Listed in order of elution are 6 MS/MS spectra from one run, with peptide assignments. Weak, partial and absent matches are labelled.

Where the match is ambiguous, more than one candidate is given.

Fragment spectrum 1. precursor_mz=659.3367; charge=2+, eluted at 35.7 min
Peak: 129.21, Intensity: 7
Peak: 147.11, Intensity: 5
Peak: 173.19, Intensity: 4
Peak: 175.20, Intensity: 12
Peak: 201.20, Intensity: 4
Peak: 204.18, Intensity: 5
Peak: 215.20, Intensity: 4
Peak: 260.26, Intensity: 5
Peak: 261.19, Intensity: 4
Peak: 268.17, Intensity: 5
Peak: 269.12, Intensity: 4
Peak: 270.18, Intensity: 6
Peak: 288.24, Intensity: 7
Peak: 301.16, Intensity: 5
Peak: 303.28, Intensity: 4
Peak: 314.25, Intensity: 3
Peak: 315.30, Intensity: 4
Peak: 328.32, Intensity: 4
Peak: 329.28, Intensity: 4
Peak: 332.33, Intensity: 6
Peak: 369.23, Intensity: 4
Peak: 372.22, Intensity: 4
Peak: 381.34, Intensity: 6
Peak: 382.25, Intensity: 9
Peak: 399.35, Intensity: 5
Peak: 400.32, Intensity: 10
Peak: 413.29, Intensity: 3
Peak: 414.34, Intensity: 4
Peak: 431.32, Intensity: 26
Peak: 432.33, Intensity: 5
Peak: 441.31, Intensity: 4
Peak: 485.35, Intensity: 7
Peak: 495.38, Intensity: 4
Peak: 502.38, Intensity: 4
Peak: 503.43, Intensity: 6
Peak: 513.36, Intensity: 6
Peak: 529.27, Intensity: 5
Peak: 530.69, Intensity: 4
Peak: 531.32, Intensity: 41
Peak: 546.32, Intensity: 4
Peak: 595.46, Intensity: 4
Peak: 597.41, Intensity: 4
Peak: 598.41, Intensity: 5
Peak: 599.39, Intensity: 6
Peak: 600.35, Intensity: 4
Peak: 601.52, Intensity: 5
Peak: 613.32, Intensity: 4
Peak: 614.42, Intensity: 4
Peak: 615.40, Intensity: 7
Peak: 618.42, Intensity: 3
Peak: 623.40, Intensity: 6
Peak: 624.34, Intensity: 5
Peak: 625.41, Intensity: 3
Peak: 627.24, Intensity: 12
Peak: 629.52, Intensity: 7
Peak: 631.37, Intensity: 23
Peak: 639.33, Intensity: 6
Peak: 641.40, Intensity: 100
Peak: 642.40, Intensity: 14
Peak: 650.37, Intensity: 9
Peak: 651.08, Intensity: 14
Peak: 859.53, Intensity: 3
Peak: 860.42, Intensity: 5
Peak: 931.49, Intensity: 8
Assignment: EASVATAQQ[Deamidated]VQGK
ID confidence: very low
Runners-up: EASVATAQ[Deamidated]QVQGK (very low); EASVATQAQ[Deamidated]VQGK (very low)
Fragment matches under the best match: 531.32: a6; 431.32: y4; 650.37: precursor-H2O(2+); 931.49: y9; 288.24: b3; 129.21: y1-H2O; 332.33: y3; 270.18: b3-H2O; 260.26: a3; 432.33: y4+i; 147.11: y1; 204.18: y2; 414.34: y4-NH3; 369.23: b4-H2O; 315.30: y3-NH3; 201.20: b2; 173.19: a2; 314.25: y3-H2O; 413.29: y4-H2O

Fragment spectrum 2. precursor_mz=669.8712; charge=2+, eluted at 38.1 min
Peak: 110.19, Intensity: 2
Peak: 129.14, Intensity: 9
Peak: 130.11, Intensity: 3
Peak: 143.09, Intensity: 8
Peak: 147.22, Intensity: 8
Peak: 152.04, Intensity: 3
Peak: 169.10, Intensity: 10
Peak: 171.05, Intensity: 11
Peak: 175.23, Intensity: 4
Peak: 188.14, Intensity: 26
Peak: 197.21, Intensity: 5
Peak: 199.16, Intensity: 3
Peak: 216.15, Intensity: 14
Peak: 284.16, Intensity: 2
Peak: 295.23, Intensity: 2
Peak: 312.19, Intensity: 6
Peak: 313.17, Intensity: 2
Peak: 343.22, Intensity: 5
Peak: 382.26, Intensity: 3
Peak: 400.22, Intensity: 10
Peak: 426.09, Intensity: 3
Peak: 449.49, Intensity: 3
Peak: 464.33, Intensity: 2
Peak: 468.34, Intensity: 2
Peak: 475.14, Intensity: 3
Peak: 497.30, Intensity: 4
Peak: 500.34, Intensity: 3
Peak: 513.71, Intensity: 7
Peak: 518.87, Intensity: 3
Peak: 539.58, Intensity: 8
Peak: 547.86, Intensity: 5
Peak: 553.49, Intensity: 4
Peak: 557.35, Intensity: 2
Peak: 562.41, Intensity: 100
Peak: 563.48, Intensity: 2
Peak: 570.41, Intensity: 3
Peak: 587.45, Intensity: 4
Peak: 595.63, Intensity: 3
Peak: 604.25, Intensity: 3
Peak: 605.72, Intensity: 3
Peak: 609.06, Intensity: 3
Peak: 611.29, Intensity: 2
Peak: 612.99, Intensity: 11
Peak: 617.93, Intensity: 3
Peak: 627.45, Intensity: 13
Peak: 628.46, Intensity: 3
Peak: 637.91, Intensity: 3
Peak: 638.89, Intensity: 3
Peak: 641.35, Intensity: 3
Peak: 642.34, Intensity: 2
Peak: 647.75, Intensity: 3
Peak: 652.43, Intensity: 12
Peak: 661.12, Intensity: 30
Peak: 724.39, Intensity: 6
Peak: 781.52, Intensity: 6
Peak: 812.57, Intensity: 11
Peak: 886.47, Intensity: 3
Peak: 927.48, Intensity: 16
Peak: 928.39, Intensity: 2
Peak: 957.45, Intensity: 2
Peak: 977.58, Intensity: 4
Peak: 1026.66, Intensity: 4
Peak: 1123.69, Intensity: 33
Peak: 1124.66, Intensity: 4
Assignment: NTPVDK[Carbamidomethyl]GGIGPVK
ID confidence: medium
Fragment matches: 562.41: y11(2+); 1123.69: y11; 661.12: precursor-H2O(2+); 188.14: a2; 927.48: y9; 216.15: b2; 627.45: y7; 612.99: y12(2+); 812.57: y8; 400.22: y4; 129.14: y1-H2O; 147.22: y1; 343.22: y3; 1026.66: y10; 1124.66: y11+i; 382.26: y4-H2O; 570.41: y6; 199.16: b2-NH3; 628.46: y7+i; 464.33: y9(2+); 295.23: b3-H2O; 928.39: y9+i

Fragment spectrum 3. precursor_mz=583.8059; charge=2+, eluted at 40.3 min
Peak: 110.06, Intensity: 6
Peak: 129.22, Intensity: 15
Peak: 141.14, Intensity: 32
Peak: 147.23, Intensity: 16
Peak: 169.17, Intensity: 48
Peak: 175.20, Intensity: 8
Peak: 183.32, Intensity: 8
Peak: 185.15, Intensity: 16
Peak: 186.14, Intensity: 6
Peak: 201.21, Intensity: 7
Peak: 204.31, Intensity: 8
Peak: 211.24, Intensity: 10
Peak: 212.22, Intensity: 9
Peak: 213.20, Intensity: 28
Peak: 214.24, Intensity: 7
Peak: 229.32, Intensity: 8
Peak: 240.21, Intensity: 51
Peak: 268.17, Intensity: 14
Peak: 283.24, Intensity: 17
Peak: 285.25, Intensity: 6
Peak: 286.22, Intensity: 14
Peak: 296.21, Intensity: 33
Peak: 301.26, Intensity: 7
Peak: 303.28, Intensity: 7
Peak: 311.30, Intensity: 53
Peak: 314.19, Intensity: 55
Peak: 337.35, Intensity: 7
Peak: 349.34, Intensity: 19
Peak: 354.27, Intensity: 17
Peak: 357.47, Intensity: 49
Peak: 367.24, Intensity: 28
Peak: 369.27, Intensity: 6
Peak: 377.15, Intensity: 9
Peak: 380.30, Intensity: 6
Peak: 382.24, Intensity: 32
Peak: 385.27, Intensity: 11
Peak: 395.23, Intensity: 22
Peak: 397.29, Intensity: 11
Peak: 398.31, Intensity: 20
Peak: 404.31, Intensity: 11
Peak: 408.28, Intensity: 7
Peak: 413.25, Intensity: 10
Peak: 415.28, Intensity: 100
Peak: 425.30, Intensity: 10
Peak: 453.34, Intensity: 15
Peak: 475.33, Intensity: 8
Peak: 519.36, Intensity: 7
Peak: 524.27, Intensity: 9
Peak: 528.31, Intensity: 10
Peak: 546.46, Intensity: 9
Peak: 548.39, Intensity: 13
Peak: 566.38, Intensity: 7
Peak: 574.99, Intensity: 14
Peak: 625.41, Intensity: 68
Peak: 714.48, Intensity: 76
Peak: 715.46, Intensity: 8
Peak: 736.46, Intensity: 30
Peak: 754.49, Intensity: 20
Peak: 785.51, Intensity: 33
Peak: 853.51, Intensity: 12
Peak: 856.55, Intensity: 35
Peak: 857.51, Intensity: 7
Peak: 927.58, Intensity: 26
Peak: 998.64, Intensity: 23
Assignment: [Delta:H(2)C(2)]-EGTVEPLPNGK
ID confidence: medium
Fragment matches: 415.28: y4; 625.41: y6; 314.19: b3; 296.21: b3-H2O; 213.20: b2; 395.23: b4-H2O; 398.31: y4-NH3; 754.49: y7; 185.15: a2; 147.23: y1; 129.22: y1-H2O; 286.22: a3; 574.99: precursor-H2O(2+); 853.51: y8; 385.27: a4; 397.29: y4-H2O; 528.31: y5; 413.25: b4; 524.27: b5-H2O; 204.31: y2; 301.26: y3-NH3

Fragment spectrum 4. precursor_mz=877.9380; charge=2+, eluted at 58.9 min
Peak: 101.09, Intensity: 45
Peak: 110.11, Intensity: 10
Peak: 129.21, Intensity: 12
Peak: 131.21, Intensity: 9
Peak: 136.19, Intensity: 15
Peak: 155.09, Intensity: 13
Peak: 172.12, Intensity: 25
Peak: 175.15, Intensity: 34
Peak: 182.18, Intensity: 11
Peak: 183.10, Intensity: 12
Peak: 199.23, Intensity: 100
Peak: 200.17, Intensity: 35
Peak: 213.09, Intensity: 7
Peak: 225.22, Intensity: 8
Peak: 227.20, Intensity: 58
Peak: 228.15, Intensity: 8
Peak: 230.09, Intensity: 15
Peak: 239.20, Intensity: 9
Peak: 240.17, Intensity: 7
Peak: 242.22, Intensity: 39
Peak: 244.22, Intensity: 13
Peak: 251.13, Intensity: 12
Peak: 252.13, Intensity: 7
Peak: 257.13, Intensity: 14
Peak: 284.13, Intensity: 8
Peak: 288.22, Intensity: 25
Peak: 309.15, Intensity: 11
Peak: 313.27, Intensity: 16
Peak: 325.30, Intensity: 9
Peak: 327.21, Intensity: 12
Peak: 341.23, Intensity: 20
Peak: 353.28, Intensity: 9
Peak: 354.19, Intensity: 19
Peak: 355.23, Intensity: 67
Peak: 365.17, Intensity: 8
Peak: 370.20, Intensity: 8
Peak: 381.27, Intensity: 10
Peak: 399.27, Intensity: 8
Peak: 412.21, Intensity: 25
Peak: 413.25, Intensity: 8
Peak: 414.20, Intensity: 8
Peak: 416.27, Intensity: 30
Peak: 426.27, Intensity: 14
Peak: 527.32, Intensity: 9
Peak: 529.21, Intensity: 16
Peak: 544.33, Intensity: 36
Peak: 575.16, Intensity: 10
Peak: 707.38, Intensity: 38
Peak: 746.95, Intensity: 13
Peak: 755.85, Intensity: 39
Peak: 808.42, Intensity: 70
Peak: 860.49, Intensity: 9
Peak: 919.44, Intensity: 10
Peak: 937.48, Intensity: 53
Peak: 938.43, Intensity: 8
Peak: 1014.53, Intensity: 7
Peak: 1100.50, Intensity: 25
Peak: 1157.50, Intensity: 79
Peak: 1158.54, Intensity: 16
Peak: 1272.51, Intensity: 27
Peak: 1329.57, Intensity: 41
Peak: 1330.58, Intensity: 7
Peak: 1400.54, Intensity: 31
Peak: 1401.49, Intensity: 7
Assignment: unknown

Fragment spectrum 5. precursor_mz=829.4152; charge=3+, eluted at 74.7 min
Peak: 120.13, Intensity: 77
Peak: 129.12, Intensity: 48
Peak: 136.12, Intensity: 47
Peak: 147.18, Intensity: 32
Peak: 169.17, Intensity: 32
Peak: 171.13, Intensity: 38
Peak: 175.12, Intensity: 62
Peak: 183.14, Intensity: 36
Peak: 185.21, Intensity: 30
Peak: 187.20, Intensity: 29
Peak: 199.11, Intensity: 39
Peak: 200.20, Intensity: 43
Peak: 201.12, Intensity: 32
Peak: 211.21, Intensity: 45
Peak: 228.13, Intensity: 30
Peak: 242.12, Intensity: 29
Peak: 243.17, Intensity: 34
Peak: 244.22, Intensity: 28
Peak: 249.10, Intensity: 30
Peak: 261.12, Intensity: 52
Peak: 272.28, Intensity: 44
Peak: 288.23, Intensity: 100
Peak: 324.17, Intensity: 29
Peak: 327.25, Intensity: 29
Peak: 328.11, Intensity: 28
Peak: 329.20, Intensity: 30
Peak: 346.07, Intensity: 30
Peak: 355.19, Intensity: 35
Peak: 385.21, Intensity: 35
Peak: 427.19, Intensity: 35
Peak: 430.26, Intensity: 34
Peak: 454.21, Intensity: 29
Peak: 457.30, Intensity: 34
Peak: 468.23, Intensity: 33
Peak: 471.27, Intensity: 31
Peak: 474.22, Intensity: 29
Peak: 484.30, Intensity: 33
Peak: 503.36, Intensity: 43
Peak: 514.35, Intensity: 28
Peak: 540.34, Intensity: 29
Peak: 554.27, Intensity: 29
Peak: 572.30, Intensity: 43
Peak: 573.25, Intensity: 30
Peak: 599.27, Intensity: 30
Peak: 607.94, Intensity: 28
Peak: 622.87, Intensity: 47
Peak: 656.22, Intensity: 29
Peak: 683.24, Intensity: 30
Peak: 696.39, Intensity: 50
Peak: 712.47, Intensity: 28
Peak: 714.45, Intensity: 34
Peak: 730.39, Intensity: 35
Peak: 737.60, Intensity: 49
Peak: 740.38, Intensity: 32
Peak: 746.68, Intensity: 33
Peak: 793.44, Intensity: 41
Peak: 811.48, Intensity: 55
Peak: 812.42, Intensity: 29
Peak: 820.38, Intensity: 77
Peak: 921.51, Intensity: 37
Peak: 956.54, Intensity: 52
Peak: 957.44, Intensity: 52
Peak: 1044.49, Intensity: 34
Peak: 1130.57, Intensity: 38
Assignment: EYHAAPALQ[Deamidated]GFGISSPEQVSAAVR
ID confidence: medium
Runners-up: EYHAAPALQGFGISSPEQVSAAVR at M+1 (very low)
Fragment matches under the best match: 120.13: immonium F; 175.12: y1; 956.54: y9; 136.12: immonium Y; 572.30: b5; 503.36: y5; 1130.57: y11; 730.39: y7; 427.19: b8(2+); 430.26: b3 or y8(2+); 740.38: b7; 327.25: y3-H2O; 554.27: b5-H2O; 712.47: y7-H2O

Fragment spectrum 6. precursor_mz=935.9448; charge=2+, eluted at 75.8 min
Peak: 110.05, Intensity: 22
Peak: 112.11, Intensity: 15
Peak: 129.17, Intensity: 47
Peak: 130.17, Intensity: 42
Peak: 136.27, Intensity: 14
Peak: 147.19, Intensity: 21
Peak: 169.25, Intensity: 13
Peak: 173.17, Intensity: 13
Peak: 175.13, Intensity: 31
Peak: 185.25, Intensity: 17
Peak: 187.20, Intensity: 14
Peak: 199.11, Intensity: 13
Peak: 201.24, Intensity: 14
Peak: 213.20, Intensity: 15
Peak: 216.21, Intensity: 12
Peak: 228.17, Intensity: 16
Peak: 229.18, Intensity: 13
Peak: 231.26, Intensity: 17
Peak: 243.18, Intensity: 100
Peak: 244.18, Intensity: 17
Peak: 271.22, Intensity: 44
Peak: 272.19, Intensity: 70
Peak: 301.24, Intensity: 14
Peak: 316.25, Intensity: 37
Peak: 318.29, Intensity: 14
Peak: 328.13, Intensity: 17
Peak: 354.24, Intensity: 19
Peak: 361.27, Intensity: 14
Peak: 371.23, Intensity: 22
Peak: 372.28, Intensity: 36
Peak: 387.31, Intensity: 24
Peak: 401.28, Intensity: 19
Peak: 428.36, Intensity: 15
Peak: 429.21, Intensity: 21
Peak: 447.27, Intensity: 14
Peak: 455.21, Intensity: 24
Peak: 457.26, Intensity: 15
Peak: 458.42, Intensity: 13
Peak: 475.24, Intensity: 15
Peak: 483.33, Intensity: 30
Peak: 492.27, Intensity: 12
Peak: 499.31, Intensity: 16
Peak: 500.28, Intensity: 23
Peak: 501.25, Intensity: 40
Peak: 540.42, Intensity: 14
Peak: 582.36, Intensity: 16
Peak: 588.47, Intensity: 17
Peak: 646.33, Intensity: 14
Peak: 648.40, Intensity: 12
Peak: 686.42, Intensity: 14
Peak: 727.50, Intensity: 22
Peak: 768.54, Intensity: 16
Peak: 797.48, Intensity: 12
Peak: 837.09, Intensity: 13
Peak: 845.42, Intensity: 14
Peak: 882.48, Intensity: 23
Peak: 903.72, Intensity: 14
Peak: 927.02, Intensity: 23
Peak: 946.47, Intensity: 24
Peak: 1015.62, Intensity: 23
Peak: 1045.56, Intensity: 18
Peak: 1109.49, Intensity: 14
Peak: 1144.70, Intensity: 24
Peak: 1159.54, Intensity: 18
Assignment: [Delta:H(2)C(2)]-LMTEFNYNSVM[Oxidation]QVPR
ID confidence: fairly high
Modifications: an acetaldehyde adduct on the N-terminus and oxidation on M11
Calculated mass: 1869.8753 Da
Backbone bonds with an ion: 10 of 14
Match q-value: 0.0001
Fragment matches: 243.18: a2; 272.19: y2; 271.22: b2; 501.25: b4; 372.28: b3; 175.13: y1; 483.33: b4-H2O; 946.47: y8; 927.02: precursor-H2O(2+); 727.50: y6-H2O; 371.23: y3; 354.24: b3-H2O or y3-NH3; 499.31: y4; 112.11: a1; 646.33: y5; 1109.49: y9 or b9-NH3; 648.40: b5

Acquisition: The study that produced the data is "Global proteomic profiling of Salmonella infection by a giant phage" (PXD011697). Origin (species): Salmonella phage SPN3US. Experimental condition: material: cells; medium: M9CA medium with glucose. Peptides were generated by digestion with trypsin. MS/MS acquired on Orbitrap Fusion Lumos. Expect fragment mass errors of up to 0.5 m/z.